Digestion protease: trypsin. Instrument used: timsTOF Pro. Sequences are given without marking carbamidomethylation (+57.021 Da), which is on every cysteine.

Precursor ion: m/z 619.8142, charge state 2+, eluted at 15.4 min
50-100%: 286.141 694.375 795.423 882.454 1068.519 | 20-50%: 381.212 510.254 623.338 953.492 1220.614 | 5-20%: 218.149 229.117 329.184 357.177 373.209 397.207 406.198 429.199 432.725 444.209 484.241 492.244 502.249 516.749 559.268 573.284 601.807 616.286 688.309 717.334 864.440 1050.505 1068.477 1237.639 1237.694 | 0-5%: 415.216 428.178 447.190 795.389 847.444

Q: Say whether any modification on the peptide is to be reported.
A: None.

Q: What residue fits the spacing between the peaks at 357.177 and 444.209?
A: The gap comes to 87.032. The residue that fits is serine (S), residue mass 87.032.

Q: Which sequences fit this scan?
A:
1. GLDASTALEYAK 99%

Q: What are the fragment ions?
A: [(882.454, "y8"), (795.423, "y7"), (286.141, "b3"), (1068.519, "y10"), (694.375, "y6"), (623.338, "y5"), (953.492, "y9"), (381.212, "y3"), (510.254, "y4"), (357.177, "b4"), (444.209, "b5"), (492.244, "y4-18"), (1050.505, "y10-18"), (329.184, "a4"), (218.149, "y2"), (864.440, "y8-18"), (229.117, "int(LD)"), (406.198, "int(LEY)"), (373.209, "int(STAL)"), (432.725, "y8-18^2+"), (415.216, "int(TALE)")]